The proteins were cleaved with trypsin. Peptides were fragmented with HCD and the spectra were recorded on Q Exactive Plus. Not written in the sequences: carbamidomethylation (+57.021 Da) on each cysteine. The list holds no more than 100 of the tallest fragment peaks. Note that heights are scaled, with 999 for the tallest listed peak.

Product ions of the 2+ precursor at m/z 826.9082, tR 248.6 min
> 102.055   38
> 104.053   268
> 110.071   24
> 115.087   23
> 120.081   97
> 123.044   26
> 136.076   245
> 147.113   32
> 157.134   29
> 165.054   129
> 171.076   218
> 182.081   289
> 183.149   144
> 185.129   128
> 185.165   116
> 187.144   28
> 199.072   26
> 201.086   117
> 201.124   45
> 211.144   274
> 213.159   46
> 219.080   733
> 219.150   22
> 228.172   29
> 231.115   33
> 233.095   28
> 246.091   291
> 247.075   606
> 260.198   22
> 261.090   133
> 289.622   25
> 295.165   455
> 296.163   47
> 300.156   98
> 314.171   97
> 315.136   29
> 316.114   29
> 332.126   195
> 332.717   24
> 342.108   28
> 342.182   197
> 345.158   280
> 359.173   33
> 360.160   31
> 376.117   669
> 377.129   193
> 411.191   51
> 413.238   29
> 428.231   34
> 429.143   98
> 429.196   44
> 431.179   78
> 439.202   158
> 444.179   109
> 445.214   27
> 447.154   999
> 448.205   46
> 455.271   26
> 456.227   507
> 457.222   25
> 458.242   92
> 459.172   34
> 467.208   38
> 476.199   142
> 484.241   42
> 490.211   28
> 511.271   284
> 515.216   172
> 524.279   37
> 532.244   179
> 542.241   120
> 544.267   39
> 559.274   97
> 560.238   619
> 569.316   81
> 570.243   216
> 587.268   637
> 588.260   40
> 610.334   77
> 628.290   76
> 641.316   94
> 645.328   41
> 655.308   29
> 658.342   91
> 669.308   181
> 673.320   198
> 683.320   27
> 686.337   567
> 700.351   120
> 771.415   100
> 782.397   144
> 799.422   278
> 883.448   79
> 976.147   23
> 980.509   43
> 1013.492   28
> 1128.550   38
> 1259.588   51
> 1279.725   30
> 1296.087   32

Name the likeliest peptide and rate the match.
* DMEALLPLMNMVIY | 99%

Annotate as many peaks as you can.
102.055 [E immonium]; 104.053 [M immonium]; 136.076 [Y immonium]; 182.081 [y1]; 219.080 [a2]; 247.075 [b2]; 295.165 [y2]; 314.171 [internal EAL]; 332.126 [internal MEA]; 342.182 [internal PLM]; 345.158 [internal NMV]; 359.173 [internal LMN]; 376.117 [b3]; 377.129 [internal MNM]; 429.143 [b4-H2O]; 445.214 [internal MEAL]; 447.154 [b4]; 455.271 [internal LPLM]; 456.227 [internal PLMN]; 458.242 [internal NMVI]; 476.199 [internal MNMV]; 532.244 [a5]; 560.238 [b5]; 587.268 [internal PLMNM]; 645.328 [a6]; 655.308 [b6-H2O]; 673.320 [b6]; 686.337 [internal PLMNMV]; 883.448 [b8]; 980.509 [y8]; 1128.550 [b10]; 1259.588 [b11]

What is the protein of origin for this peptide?
PAT complex subunit CCDC47 (CCDC47, Q96A33), residues 375 to 388.